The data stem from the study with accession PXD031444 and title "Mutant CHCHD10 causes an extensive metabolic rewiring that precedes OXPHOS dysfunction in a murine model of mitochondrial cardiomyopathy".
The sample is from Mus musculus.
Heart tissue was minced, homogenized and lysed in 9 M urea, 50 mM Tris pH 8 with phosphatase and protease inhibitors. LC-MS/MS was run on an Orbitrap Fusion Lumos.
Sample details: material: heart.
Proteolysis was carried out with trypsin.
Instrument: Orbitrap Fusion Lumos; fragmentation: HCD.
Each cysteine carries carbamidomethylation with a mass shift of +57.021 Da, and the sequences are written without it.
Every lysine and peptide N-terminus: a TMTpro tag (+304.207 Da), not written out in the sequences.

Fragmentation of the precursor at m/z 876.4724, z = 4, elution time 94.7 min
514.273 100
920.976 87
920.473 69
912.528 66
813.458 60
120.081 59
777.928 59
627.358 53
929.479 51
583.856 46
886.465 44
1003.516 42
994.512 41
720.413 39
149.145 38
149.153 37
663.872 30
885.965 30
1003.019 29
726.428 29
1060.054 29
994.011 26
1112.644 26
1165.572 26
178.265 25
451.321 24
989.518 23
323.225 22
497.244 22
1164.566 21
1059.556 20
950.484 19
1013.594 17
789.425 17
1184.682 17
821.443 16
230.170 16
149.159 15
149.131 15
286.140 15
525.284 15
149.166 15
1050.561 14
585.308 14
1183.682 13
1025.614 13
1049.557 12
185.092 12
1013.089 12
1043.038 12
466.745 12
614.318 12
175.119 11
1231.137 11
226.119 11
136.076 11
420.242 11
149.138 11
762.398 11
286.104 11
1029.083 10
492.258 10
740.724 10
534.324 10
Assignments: 175.119 y1+ +R | 514.273 y4+ +PQN | 627.358 y5+ +L | 726.428 y6+ +V | 813.458 y7+ +S | 912.528 y8+ +V | 1025.614 y9+ +I | 1112.644 y10+ +S | 1183.682 y11+ +A | 420.242 b1+ +D | 534.324 b5++ | 583.856 b6++ +V | 663.872 b7++ +C | 720.413 b8++ +I | 777.928 b9++ +D | 821.443 b10++ +S | 885.965 b11++ +E | 929.479 b12++ +S | 1003.019 b13++ +F | 1059.556 b14++ +L | 497.244 y4-NH3+ | 920.473 b12-H2O++ | 920.976 b12-NH3++ | 994.011 b13-H2O++ | 1050.561 b14-H2O++ | 1231.137 b18-NH3++ | 226.119 int(PQ) | 120.081 Imm-F | 886.465 b11++ 13C | 994.512 b13-H2O++ 13C | 1003.516 b13++ 13C | 1060.054 b14++ 13C | 1184.682 y11+ 13C
Candidates, best first:
- DKASGVCIDSESFLTTASIVSVLPQNR (0.99)
Mods: only the fixed ones | Elemental formula: C139[13C]14H254N36[15N]4O50S | Precursor error: -0.8 ppm | Explained intensity: 70% | Cleavages seen: 20 of 26 | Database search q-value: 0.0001 | Protein: Secernin-1 (Scrn1, Q9CZC8) | Protein positions: 260-286 | Organism: Mus musculus